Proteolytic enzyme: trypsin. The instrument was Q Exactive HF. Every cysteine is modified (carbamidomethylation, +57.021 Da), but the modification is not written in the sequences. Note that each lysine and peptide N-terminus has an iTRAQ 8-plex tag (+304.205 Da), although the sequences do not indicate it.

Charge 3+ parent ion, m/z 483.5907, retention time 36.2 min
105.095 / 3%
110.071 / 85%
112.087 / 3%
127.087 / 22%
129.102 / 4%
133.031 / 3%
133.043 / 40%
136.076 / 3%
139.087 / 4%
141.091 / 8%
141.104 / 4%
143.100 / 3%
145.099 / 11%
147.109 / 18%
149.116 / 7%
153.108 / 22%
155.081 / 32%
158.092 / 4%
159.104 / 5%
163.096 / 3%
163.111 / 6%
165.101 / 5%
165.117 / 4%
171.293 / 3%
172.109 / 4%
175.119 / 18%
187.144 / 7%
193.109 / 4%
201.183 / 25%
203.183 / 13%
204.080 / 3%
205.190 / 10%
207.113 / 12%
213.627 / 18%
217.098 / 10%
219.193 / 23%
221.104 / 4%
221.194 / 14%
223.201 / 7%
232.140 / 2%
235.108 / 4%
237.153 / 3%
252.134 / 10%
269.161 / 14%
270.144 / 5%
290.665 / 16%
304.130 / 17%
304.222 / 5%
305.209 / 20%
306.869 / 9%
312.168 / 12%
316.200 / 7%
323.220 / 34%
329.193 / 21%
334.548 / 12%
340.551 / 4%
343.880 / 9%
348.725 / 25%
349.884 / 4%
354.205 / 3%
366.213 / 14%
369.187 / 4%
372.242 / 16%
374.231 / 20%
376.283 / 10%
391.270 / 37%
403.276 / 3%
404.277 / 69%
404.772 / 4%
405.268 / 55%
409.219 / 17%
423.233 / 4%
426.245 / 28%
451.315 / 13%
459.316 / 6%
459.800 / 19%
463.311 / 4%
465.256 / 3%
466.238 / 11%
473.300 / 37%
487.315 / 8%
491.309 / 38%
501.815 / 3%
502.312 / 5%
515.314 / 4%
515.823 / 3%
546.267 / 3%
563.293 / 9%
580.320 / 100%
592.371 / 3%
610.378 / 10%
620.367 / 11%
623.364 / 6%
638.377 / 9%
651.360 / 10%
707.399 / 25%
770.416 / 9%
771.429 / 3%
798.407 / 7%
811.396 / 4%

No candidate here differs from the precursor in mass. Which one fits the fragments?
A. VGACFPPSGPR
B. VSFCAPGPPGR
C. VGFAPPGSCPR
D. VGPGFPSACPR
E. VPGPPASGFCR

Answer: B

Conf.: 99%
Peak identities: 175.119 is y1, 232.140 is y2, 329.193 is y3, 165.101 is y3++, 426.245 is y4, 213.627 is y4++, 580.320 is y6, 290.665 is y6++, 651.360 is y7, 811.396 is y8, 404.277 is b1, 491.309 is b2, 638.377 is b3, 798.407 is b4, 158.092 is y1-NH3, 312.168 is y3-NH3, 409.219 is y4-NH3, 466.238 is y5-NH3, 563.293 is y6-NH3, 473.300 is b2-H2O, 620.367 is b3-H2O, 376.283 is a1, 463.311 is a2, 610.378 is a3, 770.416 is a4, 252.134 is int(PGP), 112.087 is imm(R-NH3), 133.043 is imm(C(cam))